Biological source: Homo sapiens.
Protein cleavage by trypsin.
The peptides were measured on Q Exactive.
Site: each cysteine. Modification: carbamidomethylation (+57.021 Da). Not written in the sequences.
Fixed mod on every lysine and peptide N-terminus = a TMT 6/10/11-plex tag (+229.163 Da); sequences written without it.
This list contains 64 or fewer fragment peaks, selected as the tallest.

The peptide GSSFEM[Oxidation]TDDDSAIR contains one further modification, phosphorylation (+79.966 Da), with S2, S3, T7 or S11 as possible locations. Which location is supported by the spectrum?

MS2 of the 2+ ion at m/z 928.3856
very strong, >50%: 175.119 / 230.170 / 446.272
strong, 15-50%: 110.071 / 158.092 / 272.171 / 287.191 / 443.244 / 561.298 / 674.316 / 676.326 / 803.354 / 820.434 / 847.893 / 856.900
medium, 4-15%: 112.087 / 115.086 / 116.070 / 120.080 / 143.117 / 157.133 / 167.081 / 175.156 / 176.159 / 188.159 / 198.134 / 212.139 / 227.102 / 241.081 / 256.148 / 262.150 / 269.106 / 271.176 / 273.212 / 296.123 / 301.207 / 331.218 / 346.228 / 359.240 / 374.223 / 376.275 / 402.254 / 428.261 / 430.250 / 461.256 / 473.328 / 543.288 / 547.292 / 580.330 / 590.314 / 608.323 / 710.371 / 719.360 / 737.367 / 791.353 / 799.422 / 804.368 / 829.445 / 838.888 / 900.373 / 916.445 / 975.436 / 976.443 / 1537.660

Localization to T7 is in line with b3 at 461.256, b4 at 608.323 and b5 at 737.367; localization to S3 is not. When tested against y4 at 446.272, y5 at 561.298 and y6 at 676.326, the placement at T7 holds and the placement at S11 does not. With the modification on T7 there is a fit to b2 at 374.223, b3 at 461.256 and b5 at 737.367; with it on S2 there is not. The site turns out to be T7: GSSFEM[Oxidation]T[Phospho]DDDSAIR.

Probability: 99%
Marked peaks: 112.087 immonium R-NH3; 120.080 immonium F; 158.092 y1-NH3; 175.119 y1; 230.170 whole tag; 271.176 y2-NH3; 287.191 b1; 346.228 a2; 359.240 y3; 374.223 b2; 428.261 y4-H2O; 443.244 b3-H2O; 446.272 y4; 461.256 b3; 543.288 y5-H2O; 561.298 y5; 580.330 a4; 590.314 b4-H2O; 608.323 b4; 676.326 y6; 719.360 b5-H2O; 737.367 b5; 791.353 y7